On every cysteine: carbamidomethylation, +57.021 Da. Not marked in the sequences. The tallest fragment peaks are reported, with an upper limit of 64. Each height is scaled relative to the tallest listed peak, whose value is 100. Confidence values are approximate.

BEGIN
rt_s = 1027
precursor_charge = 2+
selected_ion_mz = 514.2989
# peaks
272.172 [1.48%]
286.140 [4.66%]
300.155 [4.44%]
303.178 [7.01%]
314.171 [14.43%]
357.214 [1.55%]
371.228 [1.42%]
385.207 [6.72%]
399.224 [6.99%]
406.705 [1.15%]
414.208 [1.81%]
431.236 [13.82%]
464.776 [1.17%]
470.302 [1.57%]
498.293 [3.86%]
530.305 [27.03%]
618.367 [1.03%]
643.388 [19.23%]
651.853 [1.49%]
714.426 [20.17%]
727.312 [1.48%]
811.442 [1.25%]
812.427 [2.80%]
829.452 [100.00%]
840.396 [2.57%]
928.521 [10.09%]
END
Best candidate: VVDALVQGAR (very high)
Modified residues: none | Monoisotopic mass: 1026.5822 Da | Bonds covered: 7 of 9 | Species: Myxococcus xanthus | Order not shown by the fragments: G8-R10
Peak annotations: {"303.178": "y3", "431.236": "y4", "530.305": "y5", "643.388": "y6", "714.426": "y7", "829.452": "y8", "928.521": "y9", "314.171": "b3", "385.207": "b4", "498.293": "b5", "414.208": "y4-NH3", "811.442": "y8-H2O", "812.427": "y8-NH3", "357.214": "a4", "286.140": "int. VDA", "300.155": "int. DAL", "399.224": "int. VDAL"}

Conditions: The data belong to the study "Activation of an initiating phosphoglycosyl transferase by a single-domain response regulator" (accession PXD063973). In terms of species, the sample is from Myxococcus xanthus DK 1622. Sample details: strain: DK1622 background; material: cells. Digestion enzyme: trypsin. Acquisition: HCD on Orbitrap Exploris 480.